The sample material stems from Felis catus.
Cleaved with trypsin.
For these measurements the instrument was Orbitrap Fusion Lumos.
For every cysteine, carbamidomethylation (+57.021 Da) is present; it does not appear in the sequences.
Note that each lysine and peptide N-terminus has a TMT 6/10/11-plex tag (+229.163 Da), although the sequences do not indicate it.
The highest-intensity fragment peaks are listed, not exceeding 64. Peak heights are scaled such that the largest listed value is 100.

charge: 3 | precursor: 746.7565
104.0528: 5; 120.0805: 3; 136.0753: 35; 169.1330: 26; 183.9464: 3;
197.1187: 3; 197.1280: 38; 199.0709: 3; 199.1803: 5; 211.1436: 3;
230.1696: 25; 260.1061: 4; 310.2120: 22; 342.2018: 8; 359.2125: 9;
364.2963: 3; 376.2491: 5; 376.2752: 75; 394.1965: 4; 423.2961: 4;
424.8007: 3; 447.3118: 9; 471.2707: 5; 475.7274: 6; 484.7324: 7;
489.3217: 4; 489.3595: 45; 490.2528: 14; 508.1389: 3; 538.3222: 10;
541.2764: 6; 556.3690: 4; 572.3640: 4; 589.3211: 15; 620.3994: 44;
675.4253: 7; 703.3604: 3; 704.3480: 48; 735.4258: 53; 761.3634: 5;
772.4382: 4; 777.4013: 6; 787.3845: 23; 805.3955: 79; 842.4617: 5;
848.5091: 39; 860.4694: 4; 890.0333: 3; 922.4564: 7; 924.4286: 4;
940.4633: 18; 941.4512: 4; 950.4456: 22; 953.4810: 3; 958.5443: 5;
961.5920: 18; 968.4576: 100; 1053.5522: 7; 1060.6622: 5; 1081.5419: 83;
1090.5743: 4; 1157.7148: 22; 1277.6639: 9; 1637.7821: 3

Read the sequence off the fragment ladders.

With m/z 746.7565 and charge 3+, the precursor has a neutral mass of 2237.248 Da.

y series, C-terminal end first, starting from the mass of water plus a proton (19.018):
y1 376.2752: +357.2574 = K(+229.16)
y2 489.3595: +113.0843 = L/I
y3 620.3994: +131.0399 = M
y4 735.4258: +115.0264 = D
y5 848.5091: +113.0833 = L/I
y6 961.5920: +113.0829 = L/I
y7 1060.6622: +99.0702 = V
y8 1157.7148: +97.0526 = P
Between the last y ion and the whole peptide (MH+): 1080.54 = an unread stretch

b series, N-terminal end first, starting from the mass of a proton (1.007):
b1 359.2125: +358.2052 = E with the terminal +229.16
b2 490.2528: +131.0403 = M
b3 589.3211: +99.0683 = V
b4 704.3480: +115.0269 = D
b5 805.3955: +101.0475 = T
b6 968.4576: +163.0621 = Y
b7 1081.5419: +113.0843 = L/I
b9 1277.6639: +196.1220 = possibly P + V (order not shown)

Matched peptide: EMVDTYLPVILDMIK. Calculated mass: 2237.246 Da. The masses do not tell L from I, so that choice is not read from the ladders.

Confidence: confident, 99%
Annotation:
ion	m/z
M immonium	104.0528
Y immonium	136.0753
internal PV-CO	169.1330
internal PV	197.1280
internal LP	211.1436
whole tag	230.1696
internal LPV	310.2120
internal ILD	342.2018
b1	359.2125
y1	376.2752
internal LPVI	423.2961
y2	489.3595
b2	490.2528
internal PVILD	538.3222
b3	589.3211
y3	620.3994
b4	704.3480
y4	735.4258
a5	777.4013
b5-H2O	787.3845
b5	805.3955
y5	848.5091
a6	940.4633
b6-H2O	950.4456
y6	961.5920
b6	968.4576
a7	1053.5522
y7	1060.6622
b7	1081.5419
y8	1157.7148
b9	1277.6639